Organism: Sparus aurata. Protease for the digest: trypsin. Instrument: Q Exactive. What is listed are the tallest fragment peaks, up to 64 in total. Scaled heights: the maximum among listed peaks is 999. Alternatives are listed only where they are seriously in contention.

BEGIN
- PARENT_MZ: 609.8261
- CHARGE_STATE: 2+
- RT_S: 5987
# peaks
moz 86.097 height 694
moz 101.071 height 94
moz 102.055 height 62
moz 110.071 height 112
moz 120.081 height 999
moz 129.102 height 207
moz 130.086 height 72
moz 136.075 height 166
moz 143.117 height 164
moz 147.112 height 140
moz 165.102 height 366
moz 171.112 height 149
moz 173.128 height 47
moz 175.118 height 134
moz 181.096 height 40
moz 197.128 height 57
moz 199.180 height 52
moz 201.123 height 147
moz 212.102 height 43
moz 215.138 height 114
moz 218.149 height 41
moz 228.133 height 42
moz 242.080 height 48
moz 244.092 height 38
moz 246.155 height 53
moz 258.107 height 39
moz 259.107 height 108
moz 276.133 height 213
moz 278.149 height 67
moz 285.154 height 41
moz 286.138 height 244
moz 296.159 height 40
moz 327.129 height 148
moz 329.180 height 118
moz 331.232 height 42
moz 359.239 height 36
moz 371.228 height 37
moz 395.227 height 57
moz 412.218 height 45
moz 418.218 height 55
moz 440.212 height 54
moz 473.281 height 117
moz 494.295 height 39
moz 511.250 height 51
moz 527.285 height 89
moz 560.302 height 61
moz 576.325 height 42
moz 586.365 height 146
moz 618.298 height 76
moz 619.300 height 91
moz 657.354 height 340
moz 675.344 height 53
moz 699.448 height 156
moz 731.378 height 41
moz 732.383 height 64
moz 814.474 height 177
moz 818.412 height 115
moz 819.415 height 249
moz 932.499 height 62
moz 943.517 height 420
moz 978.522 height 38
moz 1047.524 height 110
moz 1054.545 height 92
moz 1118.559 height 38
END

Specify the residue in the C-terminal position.
The residue is arginine (R).

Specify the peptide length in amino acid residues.
Number of residues: 10.

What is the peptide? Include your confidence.
FQEDLLNIAR
Reliability: 99%
Next best: none close

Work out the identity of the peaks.
Imm-L/I 86.097, Imm-Q 101.071, Imm-E 102.055, Imm-F 120.081, y1 175.118, LN internal 228.133, y2 246.155, QE internal 258.107, b2-NH3 259.107, b2 276.133, y3 359.239, y4 473.281, y9-H2O²⁺ 527.285, y5 586.365, y6 699.448, y7 814.474, y8 943.517, y9-NH3 1054.545
Probable co-eluting peptide: VADISLAEWGR, charge 2, m/z 608.82; its peaks: b2 171.112, b3 286.138, y3 418.218, y5 618.298, y6 731.378, y7 818.412